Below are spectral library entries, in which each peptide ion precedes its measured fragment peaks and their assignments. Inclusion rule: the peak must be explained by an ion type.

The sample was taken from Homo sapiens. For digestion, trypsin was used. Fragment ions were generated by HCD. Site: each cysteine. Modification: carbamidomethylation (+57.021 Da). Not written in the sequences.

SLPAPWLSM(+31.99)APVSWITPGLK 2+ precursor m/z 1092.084
159.09 20 imm. W
169.10 55 int(PA)
173.13 27 a2+
201.12 27 b2+
256.14 28 int(PW-CO)
260.20 9 y2+
268.17 14 int(APV)
280.17 9 b3-H2O+
284.14 67 int(PW)
298.17 12 b3+
397.23 29 int(PWL)
414.27 100 y4+
452.23 13 int(PAPW)
515.32 52 y5+
718.32 23 int(PWLSM(+31.99)A)
907.98 53 y16++
1097.63 68 y10+
1168.68 37 y11+
1331.70 21 y12+
1401.70 20 y13-NH3+
1418.74 83 y13+
1531.82 48 y14+
1717.92 15 y15+
1814.95 35 y16+
Confidence in the match: 90%